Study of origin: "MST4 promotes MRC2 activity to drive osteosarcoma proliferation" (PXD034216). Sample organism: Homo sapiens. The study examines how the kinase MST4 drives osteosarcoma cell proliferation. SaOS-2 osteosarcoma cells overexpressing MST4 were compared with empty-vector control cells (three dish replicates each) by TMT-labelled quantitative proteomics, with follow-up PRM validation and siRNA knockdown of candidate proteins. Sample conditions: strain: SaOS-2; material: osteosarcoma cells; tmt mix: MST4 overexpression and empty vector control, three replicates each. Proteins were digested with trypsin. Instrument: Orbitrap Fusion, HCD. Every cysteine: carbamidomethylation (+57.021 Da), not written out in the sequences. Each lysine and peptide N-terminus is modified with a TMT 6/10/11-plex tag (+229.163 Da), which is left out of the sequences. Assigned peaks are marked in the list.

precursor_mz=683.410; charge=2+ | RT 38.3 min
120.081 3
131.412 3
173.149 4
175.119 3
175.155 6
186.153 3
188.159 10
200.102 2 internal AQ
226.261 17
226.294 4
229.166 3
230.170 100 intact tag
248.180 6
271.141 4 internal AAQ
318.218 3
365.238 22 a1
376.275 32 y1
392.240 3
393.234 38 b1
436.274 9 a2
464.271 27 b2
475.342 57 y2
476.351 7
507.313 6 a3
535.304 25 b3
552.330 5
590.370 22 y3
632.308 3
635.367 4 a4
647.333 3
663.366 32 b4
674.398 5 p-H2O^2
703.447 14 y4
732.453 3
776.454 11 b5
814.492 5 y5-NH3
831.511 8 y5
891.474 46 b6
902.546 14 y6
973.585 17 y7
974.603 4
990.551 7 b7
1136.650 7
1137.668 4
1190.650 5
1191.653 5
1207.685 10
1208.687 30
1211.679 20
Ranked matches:
1) YAAQLDVK [very strong, 99%]
Mods: only the fixed ones
Calculated monoisotopic mass: 1364.8069 Da
Matched intensity: 74%
Species: Homo sapiens
Residues the ladder does not order: none